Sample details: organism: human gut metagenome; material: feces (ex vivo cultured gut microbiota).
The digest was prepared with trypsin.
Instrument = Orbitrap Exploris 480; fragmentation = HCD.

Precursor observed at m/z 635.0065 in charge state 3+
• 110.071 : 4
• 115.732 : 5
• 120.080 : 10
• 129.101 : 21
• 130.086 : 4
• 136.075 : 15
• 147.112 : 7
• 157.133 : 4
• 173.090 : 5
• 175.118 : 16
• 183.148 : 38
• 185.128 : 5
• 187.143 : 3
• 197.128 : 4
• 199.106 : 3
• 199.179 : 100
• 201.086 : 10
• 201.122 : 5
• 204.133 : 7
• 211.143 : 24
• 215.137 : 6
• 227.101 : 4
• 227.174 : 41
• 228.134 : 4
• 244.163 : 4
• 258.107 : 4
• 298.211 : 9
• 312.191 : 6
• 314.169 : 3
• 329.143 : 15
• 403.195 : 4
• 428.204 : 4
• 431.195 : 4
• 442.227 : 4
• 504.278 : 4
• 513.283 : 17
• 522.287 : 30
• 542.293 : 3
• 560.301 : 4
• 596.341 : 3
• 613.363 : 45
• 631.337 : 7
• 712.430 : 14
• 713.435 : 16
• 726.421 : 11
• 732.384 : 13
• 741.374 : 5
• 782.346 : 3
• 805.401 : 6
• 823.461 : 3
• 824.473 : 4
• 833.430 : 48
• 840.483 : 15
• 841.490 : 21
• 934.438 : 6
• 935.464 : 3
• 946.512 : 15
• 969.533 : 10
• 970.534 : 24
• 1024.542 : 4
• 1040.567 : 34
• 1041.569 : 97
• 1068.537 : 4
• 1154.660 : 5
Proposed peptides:
  KVAELVDTLEGDEKTGAK 0.60
Neutral mass: 1901.998 Da
Explained peaks: 129.101 = y1-H2O, 130.086 = y1-NH3, 147.112 = y1, 201.122 = y2-NH3, 211.143 = b2-NH3, 312.191 = b6-NH3^2, 805.401 = y8, 934.438 = y9
Likely co-fragmented peptide: IIAEQVPVIER, charge 2, m/z 633.87; its peaks: 175.118 = y1, 227.174 = b2, 298.211 = b3, 613.363 = y5, 712.430 = y6, 969.533 = y8, 1040.567 = y9